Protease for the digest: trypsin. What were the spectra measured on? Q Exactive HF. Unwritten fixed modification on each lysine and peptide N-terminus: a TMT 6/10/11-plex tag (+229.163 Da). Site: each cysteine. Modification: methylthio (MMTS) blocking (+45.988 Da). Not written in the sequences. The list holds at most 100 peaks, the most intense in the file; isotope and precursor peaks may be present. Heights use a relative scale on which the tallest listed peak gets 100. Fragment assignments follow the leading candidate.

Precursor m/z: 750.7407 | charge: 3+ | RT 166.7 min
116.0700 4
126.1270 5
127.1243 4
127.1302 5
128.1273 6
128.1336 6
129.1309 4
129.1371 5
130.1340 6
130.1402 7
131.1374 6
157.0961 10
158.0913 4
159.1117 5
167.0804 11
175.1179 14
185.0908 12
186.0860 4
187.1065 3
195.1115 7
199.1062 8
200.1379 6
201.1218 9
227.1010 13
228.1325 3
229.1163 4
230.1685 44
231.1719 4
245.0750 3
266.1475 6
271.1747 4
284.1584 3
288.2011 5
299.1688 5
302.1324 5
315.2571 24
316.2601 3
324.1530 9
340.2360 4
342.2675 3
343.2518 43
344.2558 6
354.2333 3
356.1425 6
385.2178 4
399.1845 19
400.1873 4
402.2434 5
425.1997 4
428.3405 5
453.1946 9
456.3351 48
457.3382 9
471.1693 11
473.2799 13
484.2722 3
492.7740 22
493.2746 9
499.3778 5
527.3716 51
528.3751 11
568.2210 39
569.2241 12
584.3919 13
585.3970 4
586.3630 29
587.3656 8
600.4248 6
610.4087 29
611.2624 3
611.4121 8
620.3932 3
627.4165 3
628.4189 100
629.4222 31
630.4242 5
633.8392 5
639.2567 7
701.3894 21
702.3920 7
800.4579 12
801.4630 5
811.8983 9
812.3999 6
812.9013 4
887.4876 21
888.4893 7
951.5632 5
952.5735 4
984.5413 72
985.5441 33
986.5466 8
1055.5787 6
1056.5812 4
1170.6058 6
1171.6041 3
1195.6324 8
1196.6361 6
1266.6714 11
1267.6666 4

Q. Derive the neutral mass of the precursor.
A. Computed: 2249.200 Da. Method: (m/z − 1.00728) × 3.

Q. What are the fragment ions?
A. tag reporter 126.1270, tag reporter 127.1243, tag reporter 127.1302, tag reporter 128.1273, tag reporter 128.1336, tag reporter 129.1309, tag reporter 129.1371, tag reporter 130.1340, tag reporter 130.1402, tag reporter 131.1374, PS-CO internal 157.0961, y1-NH3 158.0913, SV-CO internal 159.1117, PS-H2O internal 167.0804, y1 175.1179, PS internal 185.0908, AN internal 186.0860, SV internal 187.1065, PP internal 195.1115, TP internal 199.1062, NI-CO internal 200.1379, DI-CO internal 201.1218, PQ(deam) internal 227.1010, NI internal 228.1325, DI internal 229.1163, cleaved tag 230.1685, cleaved tag iso1 231.1719, ED internal 245.0750, PSV-H2O internal 266.1475, y2-NH3 271.1747, PSV internal 284.1584, y2 288.2011, IAN internal 299.1688, SVD internal 302.1324, a1 315.2571, a1 iso1 316.2601, PPQ(deam) internal 324.1530, b1 343.2518, b1 iso1 344.2558, PQ(deam)E internal 356.1425, y3-NH3 385.2178, PSVD internal 399.1845, PSVD internal iso1 400.1873, y3 402.2434, TPPQ(deam) internal 425.1997, a2 428.3405, PPQ(deam)E internal 453.1946, b2 456.3351, b2 iso1 457.3382, PQ(deam)ED internal 471.1693, y4 473.2799, y9 2+ 492.7740, y9 2+ iso1 493.2746, a3 499.3778, b3 527.3716, b3 iso1 528.3751, PPQ(deam)ED internal 568.2210, PPQ(deam)ED internal iso1 569.2241, y5 586.3630, y5 iso1 587.3656, a4 600.4248, b4-H2O 610.4087, b4-H2O iso1 611.4121, b4 628.4189, b4 iso1 629.4222, b4 iso2 630.4242, PPQ(deam)EDA internal 639.2567, y6 701.3894, y6 iso1 702.3920, y7 800.4579, y7 iso1 801.4630, y15 2+ 811.8983, y15 2+ iso1 812.3999, y15 2+ iso2 812.9013, y8 887.4876, y8 iso1 888.4893, b7 951.5632, b7 iso1 952.5735, y9 984.5413, y9 iso1 985.5441, y9 iso2 986.5466, y10 1055.5787, y10 iso1 1056.5812, y11 1170.6058, y11 iso1 1171.6041, b9 1195.6324, b9 iso1 1196.6361, b10 1266.6714, b10 iso1 1267.6666

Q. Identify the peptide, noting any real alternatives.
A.
1) ILATPPQ(deam)EDAPSVDIANIR, probability 0.98